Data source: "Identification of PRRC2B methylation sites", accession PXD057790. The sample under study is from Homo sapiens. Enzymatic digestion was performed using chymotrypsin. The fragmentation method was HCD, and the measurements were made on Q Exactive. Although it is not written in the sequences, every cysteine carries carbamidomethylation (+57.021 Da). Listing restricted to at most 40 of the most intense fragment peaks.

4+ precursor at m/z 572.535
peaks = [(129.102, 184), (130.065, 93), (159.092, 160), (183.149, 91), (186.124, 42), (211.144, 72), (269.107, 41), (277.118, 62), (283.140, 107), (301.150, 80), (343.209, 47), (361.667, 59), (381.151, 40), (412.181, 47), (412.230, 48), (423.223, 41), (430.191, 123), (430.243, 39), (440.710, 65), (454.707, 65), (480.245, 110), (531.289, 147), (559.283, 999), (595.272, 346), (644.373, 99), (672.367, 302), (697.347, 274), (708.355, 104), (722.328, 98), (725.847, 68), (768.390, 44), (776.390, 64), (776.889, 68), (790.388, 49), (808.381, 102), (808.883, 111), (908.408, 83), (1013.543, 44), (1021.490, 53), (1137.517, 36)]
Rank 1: RSVSELPIMHQDWLN[Deamidated]GKEF
Confidence: 99%
Modified residues: deamidation on N15 | Formula: C102H155N27O31S | Share of listed intensity explained: 79% | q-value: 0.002 | Neutral mass: 2286.111 Da | Order not fixed by the main ion series: R1-V3, P7-M9, Q11-D12, K17-F19
Assigned peaks:
| m/z | ion |
|---|---|
| 423.223 | y3 |
| 480.245 | y4 |
| 595.272 | y5 |
| 708.355 | y6 |
| 1137.517 | y9 |
| 808.381 | y13^2 |
| 343.209 | b3 |
| 430.243 | b4 |
| 559.283 | b5 |
| 672.367 | b6 |
| 1013.543 | b9 |
| 697.347 | b12^2 |
| 790.388 | b13^2 |
| 277.118 | y2-H2O |
| 412.230 | b4-H2O |
| 531.289 | a5 |
| 644.373 | a6 |
| 183.149 | int LP-CO |
| 186.124 | int GK |
| 211.144 | int LP |
| 269.107 | int MH |
| 301.150 | int N[Deamidated]GK |
| 381.151 | int HQD |
| 430.191 | int N[Deamidated]GKE |
| 722.328 | int PIMHQD |
| 159.092 | immonium W |
| 808.883 | y13^2 isotope |